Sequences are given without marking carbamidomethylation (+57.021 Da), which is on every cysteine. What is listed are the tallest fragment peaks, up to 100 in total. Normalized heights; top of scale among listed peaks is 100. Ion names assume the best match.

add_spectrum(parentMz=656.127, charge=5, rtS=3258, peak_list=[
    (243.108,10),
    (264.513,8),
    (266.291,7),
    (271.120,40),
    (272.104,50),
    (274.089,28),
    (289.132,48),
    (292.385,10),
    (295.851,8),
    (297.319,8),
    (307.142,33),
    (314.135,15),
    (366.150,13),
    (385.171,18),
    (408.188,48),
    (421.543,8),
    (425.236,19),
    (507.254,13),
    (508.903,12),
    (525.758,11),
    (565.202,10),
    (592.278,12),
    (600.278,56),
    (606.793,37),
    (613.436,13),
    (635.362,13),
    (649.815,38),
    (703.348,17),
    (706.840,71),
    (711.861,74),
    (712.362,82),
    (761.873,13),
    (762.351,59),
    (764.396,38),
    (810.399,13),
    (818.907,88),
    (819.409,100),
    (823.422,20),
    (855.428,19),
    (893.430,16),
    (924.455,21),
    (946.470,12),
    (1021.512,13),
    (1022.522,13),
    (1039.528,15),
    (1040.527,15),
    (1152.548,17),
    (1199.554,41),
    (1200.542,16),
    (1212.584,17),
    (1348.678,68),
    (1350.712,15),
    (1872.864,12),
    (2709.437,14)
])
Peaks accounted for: QN internal at 243.108 | b2-H2O+ at 271.120 | b2-NH3+ at 272.104 | b2+ at 289.132 | y2+ at 307.142 | y3+ at 408.188 | PLVD internal at 425.236 | y4+ at 507.254 | CFQE internal at 565.202 | y9++ at 600.278 | b10++ at 606.793 | y5+ at 635.362 | y10++ at 649.815 | b12-NH3++ at 703.348 | y11++ at 706.840 | b12++ at 711.861 | b12++ M+1 at 712.362 | y12-NH3++ at 762.351 | y6+ at 764.396 | y20+++ at 810.399 | b14++ at 818.907 | b14++ M+1 at 819.409 | b8+ at 946.470 | y8-H2O+ at 1021.512 | y8-H2O+ M+1 at 1022.522 | y8+ at 1039.528 | y8+ M+1 at 1040.527 | y9+ at 1199.554 | b10+ at 1212.584
Peptide: CKPVNTFVHEPLVDVQNVCFQEKVTCK selected as M+1
Confidence: 90%
Chemical formula: C143H227N39O43S3 | Theoretical neutral mass: 3274.5937 Da | Share of listed intensity explained: 73% | Protein: Ribonuclease pancreatic (RNASE1, P07998) | Protein positions: 68-94 | Organism: Homo sapiens | Residues the ladder does not order: C1-K2, P3-F7, H9-E10, P11-L12, V13-D14, V15-Q16, F20-Q21, C26-K27

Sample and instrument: The sample was taken from Homo sapiens. Experimental condition: material: urine; method: MStern blot, Q Exactive, 75 min gradient, DDA. Proteolytic enzyme: trypsin. Fragment ions were generated by HCD.